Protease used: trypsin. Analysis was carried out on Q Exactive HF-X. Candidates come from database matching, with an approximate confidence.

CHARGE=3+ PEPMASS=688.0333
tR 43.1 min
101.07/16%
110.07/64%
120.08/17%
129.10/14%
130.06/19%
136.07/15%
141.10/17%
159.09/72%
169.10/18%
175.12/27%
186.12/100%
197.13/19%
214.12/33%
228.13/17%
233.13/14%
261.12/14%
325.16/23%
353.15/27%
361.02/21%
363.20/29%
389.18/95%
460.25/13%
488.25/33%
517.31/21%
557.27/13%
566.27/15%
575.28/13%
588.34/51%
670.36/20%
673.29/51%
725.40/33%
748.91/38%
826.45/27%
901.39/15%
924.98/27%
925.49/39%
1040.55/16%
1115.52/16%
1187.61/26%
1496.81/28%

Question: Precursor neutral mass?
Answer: It comes to 2061.078 Da, via (m/z − 1.00728) × 3.

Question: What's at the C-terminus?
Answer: R (arginine).

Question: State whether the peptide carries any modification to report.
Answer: No modification to report.

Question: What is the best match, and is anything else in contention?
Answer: NVTGGHPVIFDVTHALQTR
Confidence in the match: 99%

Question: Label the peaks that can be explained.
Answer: 175.12: y1, 517.31: y4, 588.34: y5, 725.40: y6, 363.20: y6++, 826.45: y7, 1040.55: y9, 1187.61: y10, 1496.81: y13, 748.91: y13++, 924.98: y17++, 214.12: b2, 566.27: b6, 186.12: a2, 197.13: int(PV), 353.15: int(TGGH), 101.07: imm(Q), 110.07: imm(H), 120.08: imm(F), 925.49: y17++ isotope

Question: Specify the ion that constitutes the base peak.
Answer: The identity of the m/z 186.12 peak is a2: the first 2 residues (NV), charge 1+, minus CO.

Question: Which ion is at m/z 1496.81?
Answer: Assignment for m/z 1496.81: y13, i.e. the last 13 residues (PVIFDVTHALQTR), charge 1+.

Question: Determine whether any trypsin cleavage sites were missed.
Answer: No, none.